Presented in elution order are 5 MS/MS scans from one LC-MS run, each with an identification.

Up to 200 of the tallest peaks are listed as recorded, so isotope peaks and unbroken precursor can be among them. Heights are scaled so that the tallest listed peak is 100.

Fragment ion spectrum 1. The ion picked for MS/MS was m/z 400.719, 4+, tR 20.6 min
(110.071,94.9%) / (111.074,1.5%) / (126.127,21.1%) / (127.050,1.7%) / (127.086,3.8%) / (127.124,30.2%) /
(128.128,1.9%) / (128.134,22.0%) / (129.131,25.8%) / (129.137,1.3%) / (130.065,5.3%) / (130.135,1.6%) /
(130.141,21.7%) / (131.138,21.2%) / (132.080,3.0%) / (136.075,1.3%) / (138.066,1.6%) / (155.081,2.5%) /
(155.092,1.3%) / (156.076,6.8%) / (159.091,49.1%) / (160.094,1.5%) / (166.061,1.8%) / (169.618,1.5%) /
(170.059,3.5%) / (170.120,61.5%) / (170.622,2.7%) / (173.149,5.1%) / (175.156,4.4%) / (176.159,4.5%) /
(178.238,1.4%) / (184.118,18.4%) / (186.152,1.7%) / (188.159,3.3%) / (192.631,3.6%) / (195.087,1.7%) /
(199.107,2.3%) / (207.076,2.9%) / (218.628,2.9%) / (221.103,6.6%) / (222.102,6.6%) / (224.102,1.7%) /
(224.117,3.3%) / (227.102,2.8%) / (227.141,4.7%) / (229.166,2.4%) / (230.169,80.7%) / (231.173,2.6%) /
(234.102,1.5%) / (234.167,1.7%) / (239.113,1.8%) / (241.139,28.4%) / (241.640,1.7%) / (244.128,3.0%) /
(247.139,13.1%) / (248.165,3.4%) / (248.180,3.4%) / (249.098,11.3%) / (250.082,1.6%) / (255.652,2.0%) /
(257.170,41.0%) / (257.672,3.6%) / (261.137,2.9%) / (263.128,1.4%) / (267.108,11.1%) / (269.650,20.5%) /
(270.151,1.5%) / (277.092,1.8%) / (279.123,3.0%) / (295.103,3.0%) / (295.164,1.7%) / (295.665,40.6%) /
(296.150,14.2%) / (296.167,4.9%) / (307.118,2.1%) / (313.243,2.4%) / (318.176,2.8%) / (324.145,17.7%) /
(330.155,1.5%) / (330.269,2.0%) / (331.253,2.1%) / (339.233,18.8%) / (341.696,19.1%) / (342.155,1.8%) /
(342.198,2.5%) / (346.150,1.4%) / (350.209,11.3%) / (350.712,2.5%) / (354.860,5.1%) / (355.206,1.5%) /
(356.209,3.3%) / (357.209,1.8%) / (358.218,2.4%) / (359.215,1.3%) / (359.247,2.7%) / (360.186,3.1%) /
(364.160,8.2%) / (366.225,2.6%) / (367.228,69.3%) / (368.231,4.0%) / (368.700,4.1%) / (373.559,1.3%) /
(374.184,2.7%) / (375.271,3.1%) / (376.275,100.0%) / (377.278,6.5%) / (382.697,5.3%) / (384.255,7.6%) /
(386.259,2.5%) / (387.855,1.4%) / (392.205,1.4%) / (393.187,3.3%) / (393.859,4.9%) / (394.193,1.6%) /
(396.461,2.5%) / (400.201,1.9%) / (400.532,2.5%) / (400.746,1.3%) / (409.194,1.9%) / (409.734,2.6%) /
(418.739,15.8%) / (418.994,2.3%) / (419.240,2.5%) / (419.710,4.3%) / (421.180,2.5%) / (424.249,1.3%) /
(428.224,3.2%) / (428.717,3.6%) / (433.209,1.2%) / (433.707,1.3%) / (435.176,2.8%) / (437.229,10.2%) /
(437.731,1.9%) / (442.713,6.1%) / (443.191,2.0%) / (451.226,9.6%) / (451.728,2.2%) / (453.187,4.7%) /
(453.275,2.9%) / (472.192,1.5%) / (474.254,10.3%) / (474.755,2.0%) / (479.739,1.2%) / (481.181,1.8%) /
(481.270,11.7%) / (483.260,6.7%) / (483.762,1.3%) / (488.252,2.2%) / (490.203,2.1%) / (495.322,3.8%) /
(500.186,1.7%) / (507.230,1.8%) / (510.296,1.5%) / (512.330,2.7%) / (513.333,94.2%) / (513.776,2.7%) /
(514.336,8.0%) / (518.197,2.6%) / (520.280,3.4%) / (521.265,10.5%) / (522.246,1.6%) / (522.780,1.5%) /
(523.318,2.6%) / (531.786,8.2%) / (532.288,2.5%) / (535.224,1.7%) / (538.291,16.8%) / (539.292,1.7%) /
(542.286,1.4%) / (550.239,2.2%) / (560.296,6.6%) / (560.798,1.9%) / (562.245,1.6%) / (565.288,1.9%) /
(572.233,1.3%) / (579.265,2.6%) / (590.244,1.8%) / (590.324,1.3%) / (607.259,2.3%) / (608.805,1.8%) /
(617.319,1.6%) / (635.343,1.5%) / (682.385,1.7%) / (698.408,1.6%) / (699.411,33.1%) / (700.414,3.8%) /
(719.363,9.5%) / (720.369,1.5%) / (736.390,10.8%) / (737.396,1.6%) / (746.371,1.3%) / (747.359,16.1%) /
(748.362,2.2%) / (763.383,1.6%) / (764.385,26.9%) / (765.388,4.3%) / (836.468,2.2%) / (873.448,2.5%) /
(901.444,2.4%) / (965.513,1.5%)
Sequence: (+229.16)-HNGPEHWHK(+229.16)
ID confidence: secure
Formula: C67[13C]8H108N20[15N]2O17
Share of listed intensity explained: 75%
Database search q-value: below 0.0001
Assignments: 376.275 is y1, 110.071 is immonium H, 513.333 is y2, 230.169 is cleaved tag, 367.228 is b1, 159.091 is immonium W, 257.170 is y2²⁺, 699.411 is y3, 127.124 is reporter ion, 241.139 is b2²⁺, 764.385 is b5, 129.131 is reporter ion, 128.134 is reporter ion, 130.141 is reporter ion, 131.138 is reporter ion, 126.127 is reporter ion, 269.650 is b3²⁺, 341.696 is y3-NH3²⁺, 339.233 is a1, 184.118 is b1²⁺, 324.145 is int HW, 538.291 is b3, 747.359 is b5-NH3, 418.739 is y4²⁺, 296.150 is int HW-CO, 481.270 is b2, 249.098 is int EH-H2O, 350.209 is y3²⁺, 267.108 is int EH, 736.390 is a5, 521.265 is b3-NH3, 474.254 is y5-H2O²⁺, 451.226 is b6²⁺, 364.160 is int PEH, 531.786 is y6²⁺, 514.336 is y2+i, 483.260 is y5²⁺, 560.296 is y7²⁺, 377.278 is y1+i, 442.713 is b6-NH3²⁺, 382.697 is b5²⁺, 354.860 is y6³⁺, 453.187 is int EHW, 765.388 is b5+i, 368.231 is b1+i, 495.322 is y2-H2O, 127.086 is int GP-CO, 700.414 is y3+i, 257.672 is y2²⁺+i, 520.280 is b3-H2O, 453.275 is a2, 261.137 is b3-NH3²⁺, 318.176 is b4²⁺, 435.176 is int EHW-H2O, 227.102 is int PE, 359.247 is y1-NH3, 374.184 is b5-NH3²⁺, 231.173 is cleaved tag+i, 419.240 is y4²⁺+i, 155.081 is int GP, 342.198 is y3-NH3²⁺+i, 396.461 is precursor-NH3⁴⁺, 421.180 is int GPEH, 873.448 is a6, 532.288 is y6²⁺+i, 350.712 is y3²⁺+i, 901.444 is b6, 199.107 is int PE-CO, 451.728 is b6²⁺+i, 836.468 is y4, 550.239 is int PEHW, 748.362 is b5-NH3+i, 474.755 is y5-H2O²⁺+i, 560.798 is y7²⁺+i, 128.128 is reporter ion, 239.113 is int EH-CO, 608.805 is y8-NH3²⁺, 590.244 is int EHWH, 241.640 is b2²⁺+i, 539.292 is b3+i, 682.385 is y3-NH3, 130.135 is reporter ion, 737.396 is a5+i, 617.319 is y8²⁺, 270.151 is b3²⁺+i, 160.094 is immonium W+i, 111.074 is immonium H+i, 635.343 is b4, 965.513 is y5, 522.780 is y6-H2O²⁺, 510.296 is a3, 346.150 is int PEH-H2O, 129.137 is reporter ion, 746.371 is b5-H2O, 483.762 is y5²⁺+i

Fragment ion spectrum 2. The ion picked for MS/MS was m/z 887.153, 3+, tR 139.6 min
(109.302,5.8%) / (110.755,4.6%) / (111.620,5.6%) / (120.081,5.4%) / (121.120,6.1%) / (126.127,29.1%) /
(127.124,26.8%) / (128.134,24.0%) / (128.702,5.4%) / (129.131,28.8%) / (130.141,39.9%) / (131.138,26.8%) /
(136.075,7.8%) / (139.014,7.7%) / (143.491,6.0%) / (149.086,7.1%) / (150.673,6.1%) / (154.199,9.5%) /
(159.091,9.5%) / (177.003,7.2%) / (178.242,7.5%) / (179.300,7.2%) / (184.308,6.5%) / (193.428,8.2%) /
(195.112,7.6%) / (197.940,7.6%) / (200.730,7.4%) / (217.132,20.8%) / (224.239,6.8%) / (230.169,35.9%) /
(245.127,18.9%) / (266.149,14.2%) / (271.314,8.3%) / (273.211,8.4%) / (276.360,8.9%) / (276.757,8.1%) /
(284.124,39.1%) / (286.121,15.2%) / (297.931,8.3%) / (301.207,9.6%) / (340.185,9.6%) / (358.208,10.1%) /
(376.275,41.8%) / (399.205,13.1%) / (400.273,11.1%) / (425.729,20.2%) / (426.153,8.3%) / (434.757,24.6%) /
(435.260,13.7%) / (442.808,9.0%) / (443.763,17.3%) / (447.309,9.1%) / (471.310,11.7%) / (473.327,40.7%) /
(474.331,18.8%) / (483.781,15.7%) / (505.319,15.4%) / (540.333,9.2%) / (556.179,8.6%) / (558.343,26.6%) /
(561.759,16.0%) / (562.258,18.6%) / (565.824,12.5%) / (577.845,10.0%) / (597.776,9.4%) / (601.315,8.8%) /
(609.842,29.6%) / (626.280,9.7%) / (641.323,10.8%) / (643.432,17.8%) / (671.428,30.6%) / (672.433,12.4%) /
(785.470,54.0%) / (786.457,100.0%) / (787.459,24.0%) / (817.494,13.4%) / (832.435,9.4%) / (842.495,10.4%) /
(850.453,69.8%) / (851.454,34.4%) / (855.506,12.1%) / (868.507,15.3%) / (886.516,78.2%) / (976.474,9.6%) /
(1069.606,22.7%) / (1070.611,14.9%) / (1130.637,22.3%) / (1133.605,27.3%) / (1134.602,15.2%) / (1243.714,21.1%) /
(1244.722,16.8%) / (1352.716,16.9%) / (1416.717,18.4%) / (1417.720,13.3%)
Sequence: (+229.16)-AVASLNTPFIPADPSVPTM(+15.99)EK(+229.16)
ID confidence: secure
Formula: C114[13C]8H197N25[15N]2O36S
Share of listed intensity explained: 58%
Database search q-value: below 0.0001
Organism: Felis catus
Assignments: 786.457 is y5-CH4SO, 850.453 is y5, 785.470 is b6, 376.275 is y1, 130.141 is reporter ion, 284.124 is int PAD, 230.169 is cleaved tag, 851.454 is y5+i, 671.428 is b5, 126.127 is reporter ion, 129.131 is reporter ion, 1133.605 is y8, 127.124 is reporter ion, 131.138 is reporter ion, 558.343 is b4, 787.459 is y5-CH4SO+i, 128.134 is reporter ion, 1069.606 is y8-CH4SO, 1130.637 is b9, 1243.714 is b10, 425.729 is y5²⁺, 1416.717 is y11, 643.432 is a5, 1352.716 is y11-CH4SO, 1244.722 is b10+i, 505.319 is y2, 868.507 is b7-H2O, 1134.602 is y8+i, 1070.611 is y8-CH4SO+i, 1417.720 is y11+i, 672.433 is b5+i, 471.310 is b3, 400.273 is b2, 301.207 is b1, 832.435 is y5-H2O, 540.333 is b4-H2O, 273.211 is a1, 120.081 is immonium F

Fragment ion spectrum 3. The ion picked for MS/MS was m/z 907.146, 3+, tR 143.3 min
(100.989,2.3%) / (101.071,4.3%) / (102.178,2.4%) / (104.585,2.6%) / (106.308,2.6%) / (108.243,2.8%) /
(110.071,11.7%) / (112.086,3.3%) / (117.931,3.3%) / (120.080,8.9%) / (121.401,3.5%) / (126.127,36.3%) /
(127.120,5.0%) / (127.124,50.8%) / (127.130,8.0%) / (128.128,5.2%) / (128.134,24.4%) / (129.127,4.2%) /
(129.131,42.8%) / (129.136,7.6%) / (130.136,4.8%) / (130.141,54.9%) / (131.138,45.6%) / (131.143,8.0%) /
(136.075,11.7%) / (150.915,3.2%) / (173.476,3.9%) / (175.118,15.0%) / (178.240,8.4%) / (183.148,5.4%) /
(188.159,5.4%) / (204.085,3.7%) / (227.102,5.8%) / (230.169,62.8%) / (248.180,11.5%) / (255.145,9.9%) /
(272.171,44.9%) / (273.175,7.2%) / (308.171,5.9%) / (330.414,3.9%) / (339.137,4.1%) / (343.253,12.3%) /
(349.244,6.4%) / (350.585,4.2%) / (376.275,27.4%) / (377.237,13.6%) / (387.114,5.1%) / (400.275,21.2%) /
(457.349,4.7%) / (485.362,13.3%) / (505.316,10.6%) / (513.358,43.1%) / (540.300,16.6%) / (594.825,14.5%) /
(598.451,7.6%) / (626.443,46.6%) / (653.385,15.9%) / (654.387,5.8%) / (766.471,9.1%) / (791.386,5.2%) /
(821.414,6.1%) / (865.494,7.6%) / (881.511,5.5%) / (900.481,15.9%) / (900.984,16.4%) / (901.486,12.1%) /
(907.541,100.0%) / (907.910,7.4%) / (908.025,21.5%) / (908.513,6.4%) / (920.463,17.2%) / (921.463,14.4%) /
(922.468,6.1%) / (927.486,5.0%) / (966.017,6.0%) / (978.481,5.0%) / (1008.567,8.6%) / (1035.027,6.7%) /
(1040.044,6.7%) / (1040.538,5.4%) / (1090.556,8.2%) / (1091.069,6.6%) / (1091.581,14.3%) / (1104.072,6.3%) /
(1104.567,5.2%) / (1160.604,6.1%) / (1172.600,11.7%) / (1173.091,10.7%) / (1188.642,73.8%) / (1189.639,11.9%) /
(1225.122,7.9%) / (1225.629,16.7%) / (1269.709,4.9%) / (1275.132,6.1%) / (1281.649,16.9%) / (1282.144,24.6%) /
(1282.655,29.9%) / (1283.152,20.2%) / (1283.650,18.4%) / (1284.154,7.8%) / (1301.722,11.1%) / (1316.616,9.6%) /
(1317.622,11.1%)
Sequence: (+229.16)-FYILNQAPARPSPDMFQLEPR
ID confidence: secure
Formula: C122[13C]4H192N31[15N]O33S
Share of listed intensity explained: 45%
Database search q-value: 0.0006
Organism: Felis catus
Assignments: 230.169 is cleaved tag, 130.141 is reporter ion, 127.124 is reporter ion, 131.138 is reporter ion, 272.171 is y2, 129.131 is reporter ion, 126.127 is reporter ion, 128.134 is reporter ion, 920.463 is y7, 540.300 is b2, 900.984 is b14²⁺+i, 653.385 is b3, 900.481 is b14²⁺, 175.118 is y1, 921.463 is y7+i, 377.237 is b1, 901.486 is b14²⁺+2i, 136.075 is immonium Y, 1317.622 is y11+i, 255.145 is y2-NH3, 1316.616 is y11, 766.471 is b4, 120.080 is immonium F, 1008.567 is b6, 1090.556 is y19²⁺, 131.143 is reporter ion, 127.130 is reporter ion, 129.136 is reporter ion, 273.175 is y2+i, 349.244 is a1, 922.468 is y7+2i, 654.387 is b3+i, 128.128 is reporter ion, 127.120 is reporter ion, 130.136 is reporter ion, 101.071 is immonium Q, 129.127 is reporter ion, 112.086 is immonium R-NH3

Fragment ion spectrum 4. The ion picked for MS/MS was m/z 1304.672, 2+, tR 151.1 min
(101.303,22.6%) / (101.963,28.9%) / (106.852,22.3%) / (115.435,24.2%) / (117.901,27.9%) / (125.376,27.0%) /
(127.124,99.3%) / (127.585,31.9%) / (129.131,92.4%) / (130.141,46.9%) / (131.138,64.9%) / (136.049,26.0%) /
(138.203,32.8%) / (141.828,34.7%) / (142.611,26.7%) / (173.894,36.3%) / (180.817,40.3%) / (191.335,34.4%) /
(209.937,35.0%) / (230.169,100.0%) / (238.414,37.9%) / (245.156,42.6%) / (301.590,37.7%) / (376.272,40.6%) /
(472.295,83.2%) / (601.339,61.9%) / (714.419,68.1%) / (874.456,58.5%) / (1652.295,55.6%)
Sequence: (+229.16)-LEELC(+57.02)PFPVDSLQQEMSK(+229.16)
ID confidence: probable
Formula: C109[13C]8H188N24[15N]2O36S2
Share of listed intensity explained: 53%
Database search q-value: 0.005
Organism: Felis catus
Assignments: 230.169 is cleaved tag, 127.124 is reporter ion, 129.131 is reporter ion, 472.295 is b2, 714.419 is b4, 131.138 is reporter ion, 601.339 is b3, 874.456 is b5, 130.141 is reporter ion, 376.272 is y1

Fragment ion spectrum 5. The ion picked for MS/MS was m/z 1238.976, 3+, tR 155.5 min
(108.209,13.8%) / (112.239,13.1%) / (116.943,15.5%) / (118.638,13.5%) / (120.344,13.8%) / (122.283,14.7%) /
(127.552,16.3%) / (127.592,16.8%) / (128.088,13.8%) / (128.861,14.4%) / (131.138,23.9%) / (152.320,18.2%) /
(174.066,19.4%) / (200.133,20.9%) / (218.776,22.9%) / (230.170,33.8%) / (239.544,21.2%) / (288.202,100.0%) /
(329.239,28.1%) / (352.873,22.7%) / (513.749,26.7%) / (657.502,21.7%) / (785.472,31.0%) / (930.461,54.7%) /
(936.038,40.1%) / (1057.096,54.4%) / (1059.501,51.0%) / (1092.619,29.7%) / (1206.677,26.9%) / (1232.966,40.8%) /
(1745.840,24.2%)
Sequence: (+229.16)-VQLSQGTRPGIPFLFLEALDEDEPGTANSDLR
ID confidence: probable
Formula: C161[13C]4H261N42[15N]O54
Share of listed intensity explained: 60%
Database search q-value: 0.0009
Organism: Felis catus
Assignments: 288.202 is y2, 930.461 is y9, 1057.096 is b17²⁺, 1059.501 is y10, 1232.966 is precursor-H2O³⁺, 936.038 is b15²⁺, 230.170 is cleaved tag, 785.472 is b5, 1092.619 is b18²⁺, 329.239 is b1, 1206.677 is b20²⁺, 131.138 is reporter ion

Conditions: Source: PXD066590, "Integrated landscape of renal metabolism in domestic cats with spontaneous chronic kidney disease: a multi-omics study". The sample was sourced from Felis catus. The digest was prepared with trypsin. The experiment used Orbitrap Fusion Lumos as its mass spectrometer.